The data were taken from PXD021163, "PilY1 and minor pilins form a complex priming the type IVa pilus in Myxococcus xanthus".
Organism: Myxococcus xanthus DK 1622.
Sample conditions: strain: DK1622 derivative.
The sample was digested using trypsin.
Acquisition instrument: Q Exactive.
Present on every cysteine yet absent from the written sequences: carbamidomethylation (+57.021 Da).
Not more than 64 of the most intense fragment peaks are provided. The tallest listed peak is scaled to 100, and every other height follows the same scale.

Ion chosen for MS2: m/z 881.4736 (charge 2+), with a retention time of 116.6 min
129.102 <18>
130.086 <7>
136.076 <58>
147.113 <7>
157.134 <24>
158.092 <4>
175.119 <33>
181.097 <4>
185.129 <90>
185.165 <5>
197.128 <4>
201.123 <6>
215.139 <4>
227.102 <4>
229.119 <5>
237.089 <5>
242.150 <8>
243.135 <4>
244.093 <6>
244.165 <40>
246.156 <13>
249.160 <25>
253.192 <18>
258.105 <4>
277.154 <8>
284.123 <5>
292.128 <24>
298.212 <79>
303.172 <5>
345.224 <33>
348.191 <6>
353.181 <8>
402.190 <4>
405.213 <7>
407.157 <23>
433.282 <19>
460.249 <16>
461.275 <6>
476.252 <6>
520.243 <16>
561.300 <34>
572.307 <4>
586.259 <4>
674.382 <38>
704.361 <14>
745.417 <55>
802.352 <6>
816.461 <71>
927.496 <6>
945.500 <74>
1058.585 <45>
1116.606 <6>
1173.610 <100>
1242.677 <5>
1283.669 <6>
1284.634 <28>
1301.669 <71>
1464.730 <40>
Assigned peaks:
  175.119 y1 +R
  246.156 y2 +A
  345.224 y3 +V
  460.249 y4 +D
  561.300 y5 +T
  674.382 y6 +L
  745.417 y7 +A
  816.461 y8 +A
  945.500 y9 +E
  1058.585 y10 +L
  1173.610 y11 +D
  1301.669 y12 +Q
  1464.730 y13 +Y
  185.129 b2 +LA
  298.212 b3 +L
  461.275 b4 +Y
  704.361 b6 +QD
  158.092 y1-NH3
  927.496 y9-H2O
  1283.669 y12-H2O
  1284.634 y12-NH3
  572.307 b5-NH3
  157.134 a2
  433.282 a4
  197.128 LT-H2O internal
  201.123 DL-CO internal
  215.139 LT internal
  229.119 DL internal
  243.135 LE internal
  244.093 QD internal
  249.160 LY-CO internal
  277.154 LY internal
  292.128 YQ internal
  348.191 ALY internal
  405.213 LYQ internal
  407.157 YQD internal
  476.252 ALYQ internal
  520.243 LYQD internal
  136.076 imm. Y
Possible sequences:
1. LALYQDLEAALTDVAR 99%
Formula: C78H128N20O26
Theoretical neutral mass: 1760.9309 Da
Intensity explained: 87%
Bonds covered: 14 of 15
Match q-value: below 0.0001
Protein match: TPR domain protein (MXAN_1948, Q1DAY7)
Residues: 873-888
Taxon: Myxococcus xanthus
Precursor neutral mass: 1760.933 Da